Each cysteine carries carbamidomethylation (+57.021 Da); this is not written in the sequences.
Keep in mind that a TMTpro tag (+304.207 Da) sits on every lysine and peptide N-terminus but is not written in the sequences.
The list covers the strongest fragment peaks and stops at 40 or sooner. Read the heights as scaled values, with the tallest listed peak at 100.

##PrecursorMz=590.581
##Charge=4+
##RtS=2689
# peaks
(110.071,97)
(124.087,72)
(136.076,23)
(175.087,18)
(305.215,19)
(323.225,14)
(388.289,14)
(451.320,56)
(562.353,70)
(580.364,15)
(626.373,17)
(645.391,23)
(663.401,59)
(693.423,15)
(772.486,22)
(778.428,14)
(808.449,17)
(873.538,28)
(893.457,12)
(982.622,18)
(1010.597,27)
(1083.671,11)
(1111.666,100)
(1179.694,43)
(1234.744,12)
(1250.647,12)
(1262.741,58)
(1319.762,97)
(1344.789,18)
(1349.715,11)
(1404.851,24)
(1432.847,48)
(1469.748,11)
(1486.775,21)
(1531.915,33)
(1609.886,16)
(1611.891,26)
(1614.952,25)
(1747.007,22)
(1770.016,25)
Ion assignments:
451.320 → y1
693.423 → y3
808.449 → y4
1250.647 → y8
1349.715 → y9
1486.775 → y10
562.353 → b3
663.401 → b4
873.538 → b6
1010.597 → b7
626.373 → b10++
1469.748 → y10-NH3
645.391 → b4-H2O
110.071 → Imm-H
136.076 → Imm-Y
305.215 → intact tag
Matches:
#1 SGLTPLHVAAHYDNQK, probability 99%
Mods: only the fixed ones | Chemical formula: C93[13C]14H169N25[15N]4O30 | Bond coverage: 9 of 15 | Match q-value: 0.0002 | Neutral mass: 2358.295 Da

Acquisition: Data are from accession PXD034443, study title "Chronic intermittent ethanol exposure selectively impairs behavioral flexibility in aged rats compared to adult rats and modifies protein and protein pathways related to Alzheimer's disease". The biological source of the sample is Rattus norvegicus. Young adult (8 weeks) and aged (70 weeks) rats received ethanol or water by gavage every other day ten times, then were tested for spatial memory and behavioral flexibility. Hippocampal proteomes and phosphoproteomes were compared between ethanol- and water-treated rats within each age group using TMTpro multiplexing, with one plex per age group fractionated into many runs. Recorded for this sample: material: hippocampus; time: aged (70 weeks old at start); tmt mix: ethanol gavage and water gavage rats; fraction: 9. Proteins were digested with trypsin. Instrument for these spectra: Q Exactive HF.